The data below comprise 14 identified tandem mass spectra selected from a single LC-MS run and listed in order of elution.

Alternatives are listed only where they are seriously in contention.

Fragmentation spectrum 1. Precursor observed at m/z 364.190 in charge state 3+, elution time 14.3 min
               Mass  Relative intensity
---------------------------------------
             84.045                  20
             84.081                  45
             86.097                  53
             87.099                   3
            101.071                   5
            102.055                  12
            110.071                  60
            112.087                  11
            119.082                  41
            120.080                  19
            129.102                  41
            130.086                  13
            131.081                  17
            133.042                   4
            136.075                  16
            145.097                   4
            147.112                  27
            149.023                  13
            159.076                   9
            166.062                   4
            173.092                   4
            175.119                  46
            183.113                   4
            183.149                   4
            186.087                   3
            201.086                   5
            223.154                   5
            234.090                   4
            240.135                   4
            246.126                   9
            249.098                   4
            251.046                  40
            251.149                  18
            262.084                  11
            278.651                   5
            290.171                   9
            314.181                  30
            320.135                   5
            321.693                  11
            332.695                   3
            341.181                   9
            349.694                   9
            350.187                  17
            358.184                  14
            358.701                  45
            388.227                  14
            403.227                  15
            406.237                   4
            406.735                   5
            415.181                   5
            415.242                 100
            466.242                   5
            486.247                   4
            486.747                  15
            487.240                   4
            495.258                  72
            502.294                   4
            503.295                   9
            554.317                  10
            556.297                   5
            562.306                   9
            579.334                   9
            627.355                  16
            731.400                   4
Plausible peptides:
#1 TC[Carbamidomethyl]LHTFRR 0.99
Monoisotopic mass: 1089.5502 Da | Source protein: Coatomer subunit alpha (A0A7M7H8T3) | Order taken from the database: T5-R7
Annotated peaks: 175.119 y1, 579.334 y4, 290.171 y4++, 358.701 y5++, 415.242 y6++, 495.258 y7++, 262.084 b2, 562.306 y4-NH3, 349.694 y5-H2O++, 350.187 y5-NH3++, 406.237 y6-H2O++, 486.747 y7-NH3++, 234.090 a2, 358.184 parent-H2O+++, 223.154 internal LH-CO, 251.149 internal LH, 86.097 imm. L/I, 110.071 imm. H, 112.087 imm. R-NH3, 120.080 imm. F, 133.042 imm. C(cam), 87.099 imm. L/I isotope

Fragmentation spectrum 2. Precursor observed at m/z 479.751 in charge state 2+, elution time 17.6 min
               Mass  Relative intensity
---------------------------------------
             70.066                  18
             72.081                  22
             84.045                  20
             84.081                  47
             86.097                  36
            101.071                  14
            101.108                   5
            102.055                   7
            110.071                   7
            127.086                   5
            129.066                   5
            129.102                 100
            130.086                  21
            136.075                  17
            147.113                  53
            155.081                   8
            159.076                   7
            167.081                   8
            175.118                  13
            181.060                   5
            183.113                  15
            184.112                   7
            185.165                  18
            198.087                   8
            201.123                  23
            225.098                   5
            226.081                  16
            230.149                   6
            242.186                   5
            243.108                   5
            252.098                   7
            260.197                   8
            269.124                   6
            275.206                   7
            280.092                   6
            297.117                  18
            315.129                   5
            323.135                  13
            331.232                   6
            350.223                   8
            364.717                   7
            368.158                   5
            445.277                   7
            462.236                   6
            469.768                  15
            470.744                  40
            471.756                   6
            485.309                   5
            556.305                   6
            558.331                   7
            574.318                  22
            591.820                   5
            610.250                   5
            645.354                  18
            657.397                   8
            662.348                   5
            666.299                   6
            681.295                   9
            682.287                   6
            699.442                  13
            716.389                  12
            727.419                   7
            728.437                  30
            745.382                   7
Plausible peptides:
#1 QNAAENALK 0.99
Monoisotopic mass: 957.4880 Da | Order taken from the database: Q1-N2
Annotated peaks: 147.113 y1, 260.197 y2, 331.232 y3, 445.277 y4, 574.318 y5, 645.354 y6, 716.389 y7, 243.108 b2, 129.102 y1-H2O, 130.086 y1-NH3, 242.186 y2-H2O, 556.305 y5-H2O, 225.098 b2-H2O, 226.081 b2-NH3, 297.117 b3-NH3, 368.158 b4-NH3, 610.250 b6-H2O, 681.295 b7-H2O, 101.071 a1, 470.744 parent-H2O++, 315.129 internal AEN, 84.045 imm. E-H2O, 84.081 imm. K-NH3, 86.097 imm. L/I, 101.108 imm. K, 102.055 imm. E

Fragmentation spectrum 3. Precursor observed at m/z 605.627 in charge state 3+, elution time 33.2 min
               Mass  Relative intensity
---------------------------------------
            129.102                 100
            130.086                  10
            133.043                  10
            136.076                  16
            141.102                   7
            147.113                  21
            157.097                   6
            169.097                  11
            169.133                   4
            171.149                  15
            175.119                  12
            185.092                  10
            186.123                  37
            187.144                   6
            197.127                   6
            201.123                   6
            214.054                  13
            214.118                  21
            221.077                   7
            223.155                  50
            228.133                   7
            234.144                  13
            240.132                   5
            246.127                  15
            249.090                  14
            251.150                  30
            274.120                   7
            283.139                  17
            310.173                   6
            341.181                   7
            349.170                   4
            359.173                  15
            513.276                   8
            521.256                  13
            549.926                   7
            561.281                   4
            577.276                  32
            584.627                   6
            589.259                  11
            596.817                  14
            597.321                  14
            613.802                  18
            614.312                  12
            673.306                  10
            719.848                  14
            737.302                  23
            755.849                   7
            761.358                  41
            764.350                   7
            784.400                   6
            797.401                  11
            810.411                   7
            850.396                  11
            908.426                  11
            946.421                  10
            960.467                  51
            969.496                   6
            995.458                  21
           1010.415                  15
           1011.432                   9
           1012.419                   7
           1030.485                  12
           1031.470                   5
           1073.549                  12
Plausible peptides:
#1 TM[Oxidation]KPDPVGAKDYFKDS 0.90
Monoisotopic mass: 1813.8557 Da | Source protein: thioredoxin-dependent peroxiredoxin (100116729, A0A7M7LLE0) | Order taken from the database: T1-M2, P4-D5, P6-V7, G8-F13, D15-S16
Annotated peaks: 221.077 y2, 349.170 y3, 1030.485 y9, 613.802 y11++, 719.848 y13++, 249.090 b2, 589.259 b5, 185.092 b2-CH4SO, 359.173 b3-H2O, 136.076 imm. Y

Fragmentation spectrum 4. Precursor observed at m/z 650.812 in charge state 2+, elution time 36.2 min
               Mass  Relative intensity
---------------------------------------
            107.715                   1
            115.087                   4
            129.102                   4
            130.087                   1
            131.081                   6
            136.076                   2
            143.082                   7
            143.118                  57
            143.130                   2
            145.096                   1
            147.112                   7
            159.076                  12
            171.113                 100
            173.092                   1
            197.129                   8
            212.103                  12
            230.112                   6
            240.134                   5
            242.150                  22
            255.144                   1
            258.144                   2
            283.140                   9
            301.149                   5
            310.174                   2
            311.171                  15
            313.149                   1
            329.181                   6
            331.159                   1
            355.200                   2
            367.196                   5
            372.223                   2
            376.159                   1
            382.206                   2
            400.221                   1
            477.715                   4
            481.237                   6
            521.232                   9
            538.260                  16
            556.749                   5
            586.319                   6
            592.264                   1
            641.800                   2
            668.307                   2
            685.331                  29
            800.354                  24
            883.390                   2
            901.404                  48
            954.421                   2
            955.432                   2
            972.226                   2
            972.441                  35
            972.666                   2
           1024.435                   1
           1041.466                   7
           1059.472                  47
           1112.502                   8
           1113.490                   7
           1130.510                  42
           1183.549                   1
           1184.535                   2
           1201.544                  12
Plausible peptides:
#1 VAASATDFGNGYK 0.99
Monoisotopic mass: 1299.6095 Da | Source protein: Apolipophorins (100120378, A0A7M7G5E8) | Order taken from the database: none
Annotated peaks: 147.112 y1, 310.174 y2, 367.196 y3, 481.237 y4, 538.260 y5, 685.331 y6, 800.354 y7, 901.404 y8, 972.441 y9, 1059.472 y10, 1130.510 y11, 1201.544 y12, 171.113 b2, 242.150 b3, 329.181 b4, 400.221 b5, 129.102 y1-H2O, 130.087 y1-NH3, 521.232 y5-NH3, 668.307 y6-NH3, 883.390 y8-H2O, 954.421 y9-H2O, 477.715 y9-H2O++, 1041.466 y10-H2O, 1112.502 y11-H2O, 1113.490 y11-NH3, 556.749 y11-H2O++, 311.171 b4-H2O, 382.206 b5-H2O, 143.118 a2, 372.223 a5, 641.800 parent-H2O++, 115.087 internal AA-CO, 131.081 internal AS-CO, 143.082 internal AA, 145.096 internal AT-CO, 159.076 internal AS, 173.092 internal AT, 212.103 internal AAS-H2O, 230.112 internal AAS, 301.149 internal AASA, 331.159 internal ASAT, 376.159 internal FGNG, 136.076 imm. Y

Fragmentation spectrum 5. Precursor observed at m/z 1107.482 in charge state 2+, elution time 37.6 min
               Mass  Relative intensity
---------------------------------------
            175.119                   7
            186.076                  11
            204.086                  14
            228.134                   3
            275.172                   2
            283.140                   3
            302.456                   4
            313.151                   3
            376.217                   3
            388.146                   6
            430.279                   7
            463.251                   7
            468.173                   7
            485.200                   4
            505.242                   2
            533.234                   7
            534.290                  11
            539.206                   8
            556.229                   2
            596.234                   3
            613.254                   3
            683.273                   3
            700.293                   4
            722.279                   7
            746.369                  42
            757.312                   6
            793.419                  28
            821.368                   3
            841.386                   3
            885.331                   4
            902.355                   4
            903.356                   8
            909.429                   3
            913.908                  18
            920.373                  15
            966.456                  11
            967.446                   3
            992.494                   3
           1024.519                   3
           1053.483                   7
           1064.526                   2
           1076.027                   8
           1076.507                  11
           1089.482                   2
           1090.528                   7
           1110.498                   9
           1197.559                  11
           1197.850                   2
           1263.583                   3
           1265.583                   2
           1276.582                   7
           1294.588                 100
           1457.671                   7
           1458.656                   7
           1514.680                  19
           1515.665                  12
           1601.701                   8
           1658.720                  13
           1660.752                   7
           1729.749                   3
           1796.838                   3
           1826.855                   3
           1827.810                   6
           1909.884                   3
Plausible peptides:
#1 SADNPAGSGYPSGSGYPDASTGAK 0.99
Monoisotopic mass: 2212.9509 Da | Order taken from the database: S1-N4, P17-D18, G22-K24
Annotated peaks: 275.172 y3, 376.217 y4, 463.251 y5, 534.290 y6, 746.369 y8, 909.429 y9, 966.456 y10, 1053.483 y11, 1110.498 y12, 1197.559 y13, 1294.588 y14, 1457.671 y15, 1514.680 y16, 1601.701 y17, 1658.720 y18, 1729.749 y19, 1826.855 y20, 913.908 y20++, 388.146 b4, 485.200 b5, 556.229 b6, 613.254 b7, 700.293 b8, 757.312 b9, 920.373 b10, 1276.582 y14-H2O, 821.368 y18-NH3++, 468.173 b5-NH3, 539.206 b6-NH3, 596.234 b7-NH3, 683.273 b8-NH3, 902.355 b10-H2O, 903.356 b10-NH3, 283.140 internal NPA, 313.151 internal PAGS, 533.234 internal PAGSGY

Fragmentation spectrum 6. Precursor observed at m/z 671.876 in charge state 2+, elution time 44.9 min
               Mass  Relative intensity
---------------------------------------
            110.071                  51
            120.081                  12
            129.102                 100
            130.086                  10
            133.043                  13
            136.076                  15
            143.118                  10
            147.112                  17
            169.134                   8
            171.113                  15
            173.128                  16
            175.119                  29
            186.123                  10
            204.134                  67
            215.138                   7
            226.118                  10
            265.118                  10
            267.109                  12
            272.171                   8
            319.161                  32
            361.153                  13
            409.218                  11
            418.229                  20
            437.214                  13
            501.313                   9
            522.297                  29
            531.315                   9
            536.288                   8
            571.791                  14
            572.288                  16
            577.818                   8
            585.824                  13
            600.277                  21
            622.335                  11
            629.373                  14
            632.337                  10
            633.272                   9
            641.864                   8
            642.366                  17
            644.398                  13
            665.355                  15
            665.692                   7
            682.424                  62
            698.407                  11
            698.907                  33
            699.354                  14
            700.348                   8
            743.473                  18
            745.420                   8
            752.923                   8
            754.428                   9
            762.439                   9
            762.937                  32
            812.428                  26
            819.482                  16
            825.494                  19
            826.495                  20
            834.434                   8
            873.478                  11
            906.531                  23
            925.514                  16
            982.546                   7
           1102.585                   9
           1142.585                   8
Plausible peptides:
#1 VAEHYVLIVDGK 0.90
Monoisotopic mass: 1341.7293 Da | Source protein: Caprin-1 dimerization domain-containing protein (A0A7M7Q8K7) | Order taken from the database: none
Annotated peaks: 147.112 y1, 204.134 y2, 319.161 y3, 418.229 y4, 531.315 y5, 644.398 y6, 743.473 y7, 906.531 y8, 522.297 y9++, 622.335 y11++, 171.113 b2, 437.214 b4, 600.277 b5, 812.428 b7, 925.514 b8, 129.102 y1-H2O, 130.086 y1-NH3, 186.123 y2-H2O, 577.818 y10-H2O++, 143.118 a2, 409.218 a4, 110.071 imm. H, 136.076 imm. Y
Looks chimeric with: LETQQLNLETR, 2+, precursor 672.86. Ions: 175.119 y1, 632.337 y5, 745.420 y6, 873.478 y7, 1102.585 y9

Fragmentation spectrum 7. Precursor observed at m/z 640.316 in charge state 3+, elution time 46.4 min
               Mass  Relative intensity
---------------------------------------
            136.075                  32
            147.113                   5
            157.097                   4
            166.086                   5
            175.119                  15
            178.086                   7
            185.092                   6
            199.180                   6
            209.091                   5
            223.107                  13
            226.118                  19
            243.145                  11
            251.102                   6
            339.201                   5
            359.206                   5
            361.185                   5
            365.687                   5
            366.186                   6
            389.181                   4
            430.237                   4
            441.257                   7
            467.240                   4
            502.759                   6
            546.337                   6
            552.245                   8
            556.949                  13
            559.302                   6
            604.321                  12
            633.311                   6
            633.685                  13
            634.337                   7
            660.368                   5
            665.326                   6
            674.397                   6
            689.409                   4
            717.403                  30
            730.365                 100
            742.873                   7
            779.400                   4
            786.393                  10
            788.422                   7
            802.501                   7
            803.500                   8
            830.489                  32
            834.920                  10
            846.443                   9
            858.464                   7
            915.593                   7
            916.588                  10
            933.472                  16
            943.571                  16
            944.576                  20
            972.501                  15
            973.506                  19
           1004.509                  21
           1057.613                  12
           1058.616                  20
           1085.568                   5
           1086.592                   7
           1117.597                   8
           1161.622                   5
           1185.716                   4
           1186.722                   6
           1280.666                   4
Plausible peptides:
#1 YSPSGFYIASGDQSGKVR 0.99
Monoisotopic mass: 1917.9221 Da | Order taken from the database: Y1-S2, G5-F6, G11-D12, S14-V17
Annotated peaks: 175.119 y1, 546.337 y5, 674.397 y6, 846.443 y8, 933.472 y9, 467.240 y9++, 1004.509 y10, 502.759 y10++, 1117.597 y11, 559.302 y11++, 1280.666 y12, 742.873 y14++, 786.393 y15++, 834.920 y16++, 556.949 y16+++, 251.102 b2, 223.107 a2, 389.181 internal PSGF, 552.245 internal PSGFY, 665.326 internal PSGFYI, 136.075 imm. Y
Looks chimeric with: RGQVYLLLNKPNAC[Carbamidomethyl]IR, 3+, precursor 639.03. Ions: 441.257 b4, 604.321 b5, 633.311 y5, 717.403 b6, 730.365 y6, 830.489 b7, 858.464 y7, 943.571 b8, 972.501 y8, 1057.613 b9, 1185.716 b10

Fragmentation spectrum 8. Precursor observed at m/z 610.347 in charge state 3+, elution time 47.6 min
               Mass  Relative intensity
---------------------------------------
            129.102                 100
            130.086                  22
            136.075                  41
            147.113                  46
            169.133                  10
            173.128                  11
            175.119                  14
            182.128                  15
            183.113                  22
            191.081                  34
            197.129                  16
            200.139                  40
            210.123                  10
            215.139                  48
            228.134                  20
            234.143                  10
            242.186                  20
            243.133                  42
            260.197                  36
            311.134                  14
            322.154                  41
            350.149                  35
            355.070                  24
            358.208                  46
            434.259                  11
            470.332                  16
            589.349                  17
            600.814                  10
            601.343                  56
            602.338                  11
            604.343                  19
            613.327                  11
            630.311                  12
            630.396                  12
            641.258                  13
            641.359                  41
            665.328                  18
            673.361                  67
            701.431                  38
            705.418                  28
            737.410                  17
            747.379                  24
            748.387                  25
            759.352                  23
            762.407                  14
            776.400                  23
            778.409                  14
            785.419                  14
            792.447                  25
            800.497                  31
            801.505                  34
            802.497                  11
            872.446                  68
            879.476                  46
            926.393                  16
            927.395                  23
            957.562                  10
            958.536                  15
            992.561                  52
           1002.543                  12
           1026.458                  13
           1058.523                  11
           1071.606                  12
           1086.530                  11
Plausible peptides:
#1 ELIKPVM[Oxidation]NELRTELK 0.90
Monoisotopic mass: 1828.0128 Da | Source protein: Apolipophorins (100120378, A0A7M7G5E8) | Order taken from the database: E1-L2, P5-E13
Annotated peaks: 147.113 y1, 260.197 y2, 673.361 y11++, 737.410 y12++, 243.133 b2, 785.419 b13++, 129.102 y1-H2O, 130.086 y1-NH3, 242.186 y2-H2O, 641.359 y11-CH4SO++, 234.143 b4-NH3++, 215.139 a2, 604.343 parent-H2O+++
Looks chimeric with: HTSNSNLDGVVAEVVKR, 3+, precursor 608.99. Ions: 175.119 y1, 630.396 y5, 641.258 b6, 701.431 y6, 800.497 y7, 926.393 b9

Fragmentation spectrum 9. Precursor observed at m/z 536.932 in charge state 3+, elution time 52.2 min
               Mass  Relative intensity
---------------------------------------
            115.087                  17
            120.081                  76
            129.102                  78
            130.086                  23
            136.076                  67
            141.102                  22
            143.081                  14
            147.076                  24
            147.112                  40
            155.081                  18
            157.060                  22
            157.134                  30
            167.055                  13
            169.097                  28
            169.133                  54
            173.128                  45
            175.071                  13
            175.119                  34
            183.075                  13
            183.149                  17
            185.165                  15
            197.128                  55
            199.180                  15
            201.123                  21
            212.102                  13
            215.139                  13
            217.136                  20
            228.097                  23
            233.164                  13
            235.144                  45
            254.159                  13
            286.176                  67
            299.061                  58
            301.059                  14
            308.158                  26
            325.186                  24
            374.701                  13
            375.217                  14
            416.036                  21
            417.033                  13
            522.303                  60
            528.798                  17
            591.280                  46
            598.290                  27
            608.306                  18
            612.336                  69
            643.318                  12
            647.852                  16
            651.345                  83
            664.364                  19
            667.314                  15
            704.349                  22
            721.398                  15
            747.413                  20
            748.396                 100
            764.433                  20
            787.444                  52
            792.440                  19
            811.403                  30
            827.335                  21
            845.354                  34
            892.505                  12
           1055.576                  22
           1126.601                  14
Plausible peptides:
#1 RPQTDC[Carbamidomethyl]SLESFIR 0.99
Monoisotopic mass: 1607.7726 Da | Source protein: Arf-GAP domain-containing protein (100120440, A0A7M7M259) | Order taken from the database: R1-P2, Q3-D5, C6-S7, S10-I12
Annotated peaks: 175.119 y1, 522.303 y4, 651.345 y5, 764.433 y6, 254.159 b2, 598.290 b5, 845.354 b7, 120.081 imm. F

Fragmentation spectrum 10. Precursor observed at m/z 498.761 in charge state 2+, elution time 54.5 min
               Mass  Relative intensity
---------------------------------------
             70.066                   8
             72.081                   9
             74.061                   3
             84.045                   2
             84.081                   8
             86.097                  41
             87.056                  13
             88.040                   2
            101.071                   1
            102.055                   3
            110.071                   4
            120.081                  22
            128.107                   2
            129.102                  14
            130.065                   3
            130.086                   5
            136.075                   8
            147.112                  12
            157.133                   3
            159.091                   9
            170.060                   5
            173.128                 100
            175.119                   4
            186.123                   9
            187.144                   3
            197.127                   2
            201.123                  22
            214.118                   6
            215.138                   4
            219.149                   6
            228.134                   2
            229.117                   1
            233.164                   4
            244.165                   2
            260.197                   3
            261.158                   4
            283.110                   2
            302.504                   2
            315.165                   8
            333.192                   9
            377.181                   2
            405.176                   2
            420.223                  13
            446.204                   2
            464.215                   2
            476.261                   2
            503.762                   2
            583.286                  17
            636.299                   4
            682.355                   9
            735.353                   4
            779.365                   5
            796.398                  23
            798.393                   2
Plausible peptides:
#1 SLNVYSWK 0.99
Monoisotopic mass: 995.5076 Da | Order taken from the database: S1-L2
Annotated peaks: 147.112 y1, 333.192 y2, 420.223 y3, 583.286 y4, 682.355 y5, 796.398 y6, 201.123 b2, 315.165 b3, 129.102 y1-H2O, 130.086 y1-NH3, 779.365 y6-NH3, 173.128 a2, 186.123 internal NV-CO, 214.118 internal NV, 228.134 internal LN, 377.181 internal NVY, 464.215 internal NVYS, 72.081 imm. V, 84.081 imm. K-NH3, 86.097 imm. L/I, 87.056 imm. N, 136.075 imm. Y, 159.091 imm. W

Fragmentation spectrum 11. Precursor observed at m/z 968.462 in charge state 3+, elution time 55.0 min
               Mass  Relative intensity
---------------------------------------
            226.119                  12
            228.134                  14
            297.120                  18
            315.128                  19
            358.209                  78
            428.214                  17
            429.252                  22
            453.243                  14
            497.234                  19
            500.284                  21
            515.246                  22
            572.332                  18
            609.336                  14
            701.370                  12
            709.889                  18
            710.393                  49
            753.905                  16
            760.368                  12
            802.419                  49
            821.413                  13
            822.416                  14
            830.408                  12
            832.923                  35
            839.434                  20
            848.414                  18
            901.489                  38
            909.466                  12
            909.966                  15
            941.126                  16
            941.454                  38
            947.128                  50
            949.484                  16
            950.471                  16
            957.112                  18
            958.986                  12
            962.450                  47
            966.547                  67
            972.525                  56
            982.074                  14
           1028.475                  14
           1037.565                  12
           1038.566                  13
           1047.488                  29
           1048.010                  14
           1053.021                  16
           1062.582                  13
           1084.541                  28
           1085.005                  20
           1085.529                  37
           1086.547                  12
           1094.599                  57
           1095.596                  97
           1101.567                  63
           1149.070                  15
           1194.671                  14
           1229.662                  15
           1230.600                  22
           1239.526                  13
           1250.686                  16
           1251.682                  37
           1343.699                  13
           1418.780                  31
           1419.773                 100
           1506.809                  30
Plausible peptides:
#1 EGQEYKIEM[Oxidation]DGYTNKEAVTEFLHR 0.90
Monoisotopic mass: 2902.3443 Da | Source protein: Uncharacterized protein (100118565, A0A7M6UW47) | Order taken from the database: E1-Q3, E8-D10, G11-T13, F21-R24
Annotated peaks: 572.332 y4, 701.370 y5, 802.419 y6, 901.489 y7, 972.525 y8, 1101.567 y9, 1229.662 y10, 1343.699 y11, 832.923 y14++, 1028.475 y17++, 1085.005 y18++, 1149.070 y19++, 1230.600 y20++, 315.128 b3, 848.414 b7, 1239.526 b10, 1084.541 y9-NH3, 1053.021 y18-CH4SO++, 297.120 b3-H2O, 830.408 b7-H2O, 947.128 parent-CH4SO+++, 962.450 parent-H2O+++
Looks chimeric with: DLAGASPAGVGAPAGAAVAAPGGK, 2+, precursor 967.01. Ions: 358.209 y4, 428.214 b5, 500.284 y6, 515.246 b6, 1094.599 y14, 1250.686 y16, 1418.780 y18

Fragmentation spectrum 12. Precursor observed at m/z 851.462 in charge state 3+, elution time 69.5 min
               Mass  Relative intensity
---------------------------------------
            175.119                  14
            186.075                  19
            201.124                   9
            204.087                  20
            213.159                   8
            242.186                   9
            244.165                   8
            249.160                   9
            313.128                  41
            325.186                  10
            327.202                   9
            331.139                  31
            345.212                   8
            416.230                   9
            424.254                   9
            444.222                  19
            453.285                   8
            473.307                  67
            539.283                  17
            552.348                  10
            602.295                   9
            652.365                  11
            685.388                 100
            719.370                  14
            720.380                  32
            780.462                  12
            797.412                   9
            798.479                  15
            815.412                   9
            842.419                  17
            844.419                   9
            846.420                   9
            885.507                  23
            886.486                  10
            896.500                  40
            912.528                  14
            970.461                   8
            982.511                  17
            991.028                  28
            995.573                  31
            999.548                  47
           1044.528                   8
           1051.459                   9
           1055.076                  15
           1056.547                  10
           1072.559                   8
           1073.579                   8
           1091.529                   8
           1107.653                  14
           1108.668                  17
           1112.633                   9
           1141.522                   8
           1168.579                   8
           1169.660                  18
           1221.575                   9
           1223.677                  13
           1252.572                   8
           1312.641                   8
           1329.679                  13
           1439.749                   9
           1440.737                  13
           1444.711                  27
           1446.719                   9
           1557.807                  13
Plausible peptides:
#1 GSWIKPGAVVIDC[Carbamidomethyl]GINSIPDPTKK 0.90
Monoisotopic mass: 2551.3468 Da | Order taken from the database: G1-W3, P6-V9, P19-D20, P21-K24
Annotated peaks: 473.307 y4, 685.388 y6, 798.479 y7, 885.507 y8, 999.548 y9, 1112.633 y10, 1169.660 y11, 1329.679 y12, 1444.711 y13, 1557.807 y14, 991.028 y19++, 1055.076 y20++, 331.139 b3, 444.222 b4, 896.500 b9, 995.573 b10, 1108.668 b11, 1223.677 b12, 1440.737 b14, 780.462 y7-H2O, 982.511 y9-NH3, 1312.641 y12-NH3, 313.128 b3-H2O, 416.230 a4, 201.124 internal SI, 213.159 internal VI, 242.186 internal IK, 325.186 internal PGAV, 327.202 internal PTK, 424.254 internal PGAVV, 539.283 internal PDPTK

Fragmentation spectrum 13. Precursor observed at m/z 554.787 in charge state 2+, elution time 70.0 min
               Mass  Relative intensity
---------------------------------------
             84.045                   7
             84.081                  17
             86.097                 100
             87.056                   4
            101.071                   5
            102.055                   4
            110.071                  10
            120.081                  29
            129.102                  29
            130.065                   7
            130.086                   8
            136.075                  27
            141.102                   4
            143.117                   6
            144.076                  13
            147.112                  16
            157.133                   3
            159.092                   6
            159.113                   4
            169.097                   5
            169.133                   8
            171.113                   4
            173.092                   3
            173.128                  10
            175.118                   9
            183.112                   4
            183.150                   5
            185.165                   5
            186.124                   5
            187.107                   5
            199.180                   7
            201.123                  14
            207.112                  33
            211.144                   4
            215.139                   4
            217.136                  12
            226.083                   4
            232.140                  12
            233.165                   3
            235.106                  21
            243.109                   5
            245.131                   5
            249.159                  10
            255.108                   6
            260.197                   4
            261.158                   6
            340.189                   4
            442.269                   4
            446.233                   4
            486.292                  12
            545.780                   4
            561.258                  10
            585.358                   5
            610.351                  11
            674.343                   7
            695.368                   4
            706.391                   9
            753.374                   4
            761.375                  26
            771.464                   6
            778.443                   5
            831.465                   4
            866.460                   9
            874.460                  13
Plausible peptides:
#1 SFLSLDVDGR 0.99
Monoisotopic mass: 1107.5560 Da | Source protein: Aminotransferase class I/classII large domain-containing protein (A0A7M7QAB3) | Order taken from the database: S1-F2, V7-D8
Annotated peaks: 175.118 y1, 232.140 y2, 446.233 y4, 561.258 y5, 674.343 y6, 761.375 y7, 874.460 y8, 235.106 b2, 207.112 a2, 545.780 parent-H2O++, 173.128 internal LS-CO, 183.112 internal LS-H2O, 201.123 internal LS, 233.165 internal FL-CO, 261.158 internal FL, 86.097 imm. L/I, 120.081 imm. F

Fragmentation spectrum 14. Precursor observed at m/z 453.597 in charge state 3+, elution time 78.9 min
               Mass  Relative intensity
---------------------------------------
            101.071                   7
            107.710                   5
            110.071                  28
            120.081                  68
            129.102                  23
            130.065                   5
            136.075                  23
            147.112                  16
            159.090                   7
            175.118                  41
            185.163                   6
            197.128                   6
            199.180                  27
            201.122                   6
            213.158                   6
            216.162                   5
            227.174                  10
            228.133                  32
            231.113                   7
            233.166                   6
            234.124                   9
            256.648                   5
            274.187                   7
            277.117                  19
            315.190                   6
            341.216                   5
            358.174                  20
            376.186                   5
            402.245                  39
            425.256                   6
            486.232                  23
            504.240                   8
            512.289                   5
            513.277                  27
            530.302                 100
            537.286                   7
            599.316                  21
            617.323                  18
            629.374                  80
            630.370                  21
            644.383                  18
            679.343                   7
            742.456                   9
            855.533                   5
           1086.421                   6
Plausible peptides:
#1 EFVQLLVQQVR 0.99
Monoisotopic mass: 1357.7718 Da | Source protein: Apolipophorins (100120378, A0A7M7G5E8) | Order taken from the database: E1-F2
Annotated peaks: 175.118 y1, 274.187 y2, 402.245 y3, 530.302 y4, 629.374 y5, 315.190 y5++, 742.456 y6, 855.533 y7, 277.117 b2, 376.186 b3, 504.240 b4, 617.323 b5, 512.289 y4-H2O, 513.277 y4-NH3, 358.174 b3-H2O, 486.232 b4-H2O, 599.316 b5-H2O, 185.163 internal LV-CO, 199.180 internal LL-CO, 213.158 internal LV, 227.174 internal LL, 228.133 internal VQ, 341.216 internal VQL, 101.071 imm. Q, 120.081 imm. F

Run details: Taxon: Nasonia vitripennis. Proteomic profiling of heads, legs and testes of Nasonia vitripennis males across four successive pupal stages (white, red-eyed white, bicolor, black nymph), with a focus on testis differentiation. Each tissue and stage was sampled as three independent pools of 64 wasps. Peptides were generated by digestion with trypsin. Acquired on Q Exactive HF.